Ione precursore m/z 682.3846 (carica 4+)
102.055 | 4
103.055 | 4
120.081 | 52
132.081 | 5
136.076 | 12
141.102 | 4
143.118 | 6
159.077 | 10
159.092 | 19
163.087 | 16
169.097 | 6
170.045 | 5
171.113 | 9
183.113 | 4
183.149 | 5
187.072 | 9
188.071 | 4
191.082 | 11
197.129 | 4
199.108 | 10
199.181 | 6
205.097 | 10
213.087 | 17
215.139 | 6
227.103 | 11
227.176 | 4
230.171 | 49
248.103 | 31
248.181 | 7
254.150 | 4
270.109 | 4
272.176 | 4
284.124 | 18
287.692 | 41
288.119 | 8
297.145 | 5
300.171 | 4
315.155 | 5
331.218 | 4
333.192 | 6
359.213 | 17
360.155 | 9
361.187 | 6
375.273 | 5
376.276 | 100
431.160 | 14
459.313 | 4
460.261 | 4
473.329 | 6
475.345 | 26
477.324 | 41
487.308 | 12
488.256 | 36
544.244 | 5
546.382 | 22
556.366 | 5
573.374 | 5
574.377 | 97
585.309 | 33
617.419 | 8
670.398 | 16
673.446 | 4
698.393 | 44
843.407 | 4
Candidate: (tmt)-EEPIPEGM(ox)LWLLLTGEVPTK(tmt) (fairly high)
Elemental formula: C120[13C]8H206N24[15N]2O36S; Calculated mass: 2725.5018 Da; Mass error: +2.8 ppm; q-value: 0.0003
Explained peaks: 102.055 -> imm. E | 159.077 -> int TG | 159.092 -> imm. W | 171.113 -> int PT-CO | 187.072 -> int EG | 197.129 -> int VP | 199.108 -> int PT | 199.181 -> int LL-CO | 215.139 -> int LT | 227.103 -> int EP | 227.176 -> int LL | 230.171 -> tag ion | 270.109 -> int TGE-H2O | 272.176 -> int LW-CO | 284.124 -> int PEG | 287.692 -> y3^2+ | 288.119 -> int TGE | 300.171 -> int LW | 331.218 -> a1 | 359.213 -> b1 | 376.276 -> y1 | 431.160 -> int PEGM(ox) | 459.313 -> y2-H2O | 460.261 -> a2 | 477.324 -> y2 | 488.256 -> b2 | 544.244 -> int PEGM(ox)L | 556.366 -> y3-H2O | 574.377 -> y3 | 585.309 -> b3 | 670.398 -> a4 | 673.446 -> y4 | 698.393 -> b4

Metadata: The sample was prepared from Emiliania huxleyi. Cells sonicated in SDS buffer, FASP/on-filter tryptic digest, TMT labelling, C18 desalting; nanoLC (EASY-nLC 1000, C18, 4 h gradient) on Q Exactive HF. Digest: trypsin. Mass spectrometer Q Exactive HF, fragmentation HCD.